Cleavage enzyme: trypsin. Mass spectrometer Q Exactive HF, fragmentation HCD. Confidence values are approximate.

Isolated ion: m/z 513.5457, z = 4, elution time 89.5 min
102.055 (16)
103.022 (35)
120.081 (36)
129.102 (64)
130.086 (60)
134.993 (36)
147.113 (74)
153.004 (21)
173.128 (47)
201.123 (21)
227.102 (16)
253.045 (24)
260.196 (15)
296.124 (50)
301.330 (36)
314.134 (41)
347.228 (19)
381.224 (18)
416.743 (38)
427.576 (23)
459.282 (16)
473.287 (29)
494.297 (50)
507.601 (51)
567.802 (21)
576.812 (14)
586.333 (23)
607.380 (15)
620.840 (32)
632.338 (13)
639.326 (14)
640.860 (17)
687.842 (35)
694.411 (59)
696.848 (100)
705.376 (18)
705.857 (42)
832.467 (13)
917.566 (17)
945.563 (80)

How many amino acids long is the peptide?
Its length is 19 residues.

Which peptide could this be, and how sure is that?
SLGPRIHALPESVSIFSLK
Estimated probability: 99%

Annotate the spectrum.
y1 147.113
y2 260.196
y3 347.228
y4 494.297
y5 607.380
y6 694.411
b2 201.123
b7^2 381.224
b8^2 416.743
b9 945.563
b9^2 473.287
b11^2 586.333
y1-H2O 129.102
y1-NH3 130.086
b12-H2O^2 620.840
a2 173.128
a9 917.566
internal-PE 227.102
internal-PES-H2O 296.124
internal-PES 314.134
imm(E) 102.055
imm(F) 120.081

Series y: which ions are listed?
y1, y2, y3, y4, y5 and y6.

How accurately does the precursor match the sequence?
The m/z should be 513.5467 in theory, so the error is -1.9 ppm.

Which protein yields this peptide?
Cyclin-dependent kinase 17 (Cdk17, Q8K0D0), residues 475 to 493.

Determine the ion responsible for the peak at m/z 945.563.
Ion: b9. m/z: 945.563. Corresponds to the first 9 residues (SLGPRIHAL), charge 1+.